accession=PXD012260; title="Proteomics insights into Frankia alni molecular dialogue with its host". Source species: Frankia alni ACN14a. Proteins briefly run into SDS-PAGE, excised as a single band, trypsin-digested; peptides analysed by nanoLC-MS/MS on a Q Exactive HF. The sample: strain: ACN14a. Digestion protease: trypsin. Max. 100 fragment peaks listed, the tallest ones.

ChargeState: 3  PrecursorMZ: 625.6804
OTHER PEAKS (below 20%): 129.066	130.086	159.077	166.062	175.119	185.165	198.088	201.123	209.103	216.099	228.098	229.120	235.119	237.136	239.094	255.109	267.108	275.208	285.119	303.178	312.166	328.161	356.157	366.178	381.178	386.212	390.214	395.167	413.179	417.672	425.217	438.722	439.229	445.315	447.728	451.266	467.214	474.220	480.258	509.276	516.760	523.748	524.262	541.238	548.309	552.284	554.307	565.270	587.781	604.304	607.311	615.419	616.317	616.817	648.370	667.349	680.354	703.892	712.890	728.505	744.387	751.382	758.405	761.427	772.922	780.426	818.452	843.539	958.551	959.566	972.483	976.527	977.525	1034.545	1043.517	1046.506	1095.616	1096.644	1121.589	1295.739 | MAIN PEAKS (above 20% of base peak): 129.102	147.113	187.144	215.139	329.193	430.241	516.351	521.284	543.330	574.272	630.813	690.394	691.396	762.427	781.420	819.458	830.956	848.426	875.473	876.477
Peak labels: 147.113 (y1), 275.208 (y2), 445.315 (y4), 516.351 (y5), 615.419 (y6), 728.505 (y7), 843.539 (y8), 958.551 (y9), 1095.616 (y10), 548.309 (y10 2+), 1295.739 (y12), 648.370 (y12 2+), 712.890 (y13 2+), 781.420 (y14 2+), 521.284 (y14 3+), 830.956 (y15 2+), 554.307 (y15 3+), 215.139 (b2), 451.266 (b4), 667.349 (b6), 780.426 (b7), 516.760 (b9 2+), 574.272 (b10 2+), 630.813 (b11 2+), 680.354 (b12 2+), 744.387 (b14 2+), 129.102 (y1-H2O), 130.086 (y1-NH3), 703.892 (y13-H2O 2+), 565.270 (b10-H2O 2+), 187.144 (a2), 366.178 (int VHE)
Assignment: TLVHESIHDDLVAGLKK - secure
Modified residues: none
Calculated mass: 1874.0262 Da
Precursor mass error: -3.6 ppm
Matched intensity: 43%
Bond coverage: 15 of 16
Protein: Aldehyde dehydrogenase (FRAAL4196, Q0RI34)
Position in protein: 296-312
Taxon: Frankia alni
Neutral mass: 1874.019 Da
Looks chimeric with: GASGTGGAFLTPGR, charge 2, m/z 624.82; its peaks: 129.066 (b2), 175.119 (y1), 216.099 (b3), 329.193 (y3), 430.241 (y4), 690.394 (y6), 761.427 (y7), 818.452 (y8), 875.473 (y9), 976.527 (y10)